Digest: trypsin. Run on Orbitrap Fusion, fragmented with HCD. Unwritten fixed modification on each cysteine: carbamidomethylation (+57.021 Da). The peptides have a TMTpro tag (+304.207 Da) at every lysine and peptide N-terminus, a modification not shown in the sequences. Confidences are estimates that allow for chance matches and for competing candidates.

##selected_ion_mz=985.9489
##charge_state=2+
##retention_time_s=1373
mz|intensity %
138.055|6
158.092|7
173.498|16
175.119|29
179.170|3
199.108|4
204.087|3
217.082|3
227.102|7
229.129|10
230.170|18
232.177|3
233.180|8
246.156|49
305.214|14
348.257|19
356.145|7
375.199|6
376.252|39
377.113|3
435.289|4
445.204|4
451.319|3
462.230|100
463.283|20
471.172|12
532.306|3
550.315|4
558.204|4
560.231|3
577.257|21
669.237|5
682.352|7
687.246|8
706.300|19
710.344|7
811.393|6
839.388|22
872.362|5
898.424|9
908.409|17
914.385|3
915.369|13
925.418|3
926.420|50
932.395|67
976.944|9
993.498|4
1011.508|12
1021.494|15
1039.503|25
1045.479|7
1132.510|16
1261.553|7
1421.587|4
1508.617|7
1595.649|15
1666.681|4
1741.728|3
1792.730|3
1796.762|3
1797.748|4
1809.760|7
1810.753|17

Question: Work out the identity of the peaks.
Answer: {"175.119": "y1 +R", "246.156": "y2 +A", "375.199": "y3 +E", "462.230": "y4 +S", "577.257": "y5 +D", "706.300": "y6 +E", "932.395": "y8 +PE", "1045.479": "y9 +I", "1132.510": "y10 +S", "1261.553": "y11 +E", "1421.587": "y12 +C", "1508.617": "y13 +S", "1595.649": "y14 +S", "376.252": "b1 +A", "463.283": "b2 +S", "550.315": "b3 +S", "710.344": "b4 +C", "839.388": "b5 +E", "926.420": "b6 +S", "1039.503": "b7 +I", "158.092": "y1-NH3", "229.129": "y2-NH3", "445.204": "y4-NH3", "560.231": "y5-NH3", "914.385": "y8-H2O", "915.369": "y8-NH3", "532.306": "b3-H2O", "908.409": "b6-H2O", "1021.494": "b7-H2O", "348.257": "a1", "435.289": "a2", "682.352": "a4", "811.393": "a5", "898.424": "a6", "1011.508": "a7", "976.944": "precursor-H2O++", "199.108": "int PE-CO", "217.082": "int ES", "227.102": "int PE", "356.145": "int PEE", "377.113": "int SCE", "471.172": "int PEED", "558.204": "int PEEDS", "687.246": "int PEEDSE", "305.214": "cleaved tag"}

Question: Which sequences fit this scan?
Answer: ASSCESIPEEDSEAR [0.99]

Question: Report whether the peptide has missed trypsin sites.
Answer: No.

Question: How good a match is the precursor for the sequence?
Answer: Calculated m/z 985.9503 implies an error of -1.4 ppm.

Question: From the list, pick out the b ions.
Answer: b1, b2, b3, b4, b5, b6 and b7.

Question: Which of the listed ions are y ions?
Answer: y1, y2, y3, y4, y5, y6, y8, y9, y10, y11, y12, y13 and y14.